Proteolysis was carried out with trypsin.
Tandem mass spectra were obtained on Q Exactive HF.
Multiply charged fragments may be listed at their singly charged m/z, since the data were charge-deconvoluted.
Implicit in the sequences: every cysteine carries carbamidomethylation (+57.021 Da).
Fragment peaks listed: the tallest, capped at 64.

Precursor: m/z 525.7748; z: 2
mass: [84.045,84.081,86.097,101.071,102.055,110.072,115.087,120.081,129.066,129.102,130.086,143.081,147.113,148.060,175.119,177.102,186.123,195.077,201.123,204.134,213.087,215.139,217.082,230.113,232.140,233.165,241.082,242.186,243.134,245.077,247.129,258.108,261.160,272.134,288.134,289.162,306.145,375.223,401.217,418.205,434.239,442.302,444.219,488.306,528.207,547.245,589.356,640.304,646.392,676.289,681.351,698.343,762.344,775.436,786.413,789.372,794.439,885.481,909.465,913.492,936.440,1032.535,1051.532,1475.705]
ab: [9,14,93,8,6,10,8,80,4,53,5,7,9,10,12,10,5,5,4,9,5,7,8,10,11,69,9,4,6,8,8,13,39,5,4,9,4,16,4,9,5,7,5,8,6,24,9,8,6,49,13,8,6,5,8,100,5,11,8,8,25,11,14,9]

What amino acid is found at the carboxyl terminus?
Glutamate, i.e. E.

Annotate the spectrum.
148.060 y1, 247.129 y2, 375.223 y3, 488.306 y4, 589.356 y5, 258.108 b2, 775.436 y7-H2O, 241.082 b2-NH3, 786.413 b7-H2O, 885.481 b8-H2O, 101.071 a1, 230.113 a2, 288.134 internal GFT-H2O, 306.145 internal GFT, 442.302 internal TIKV, 84.045 immonium E-H2O, 84.081 immonium K-NH3, 86.097 immonium L/I, 102.055 immonium E, 120.081 immonium F

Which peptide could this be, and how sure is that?
QEGFTIKVE
Certainty: 0.99

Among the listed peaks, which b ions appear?
b2.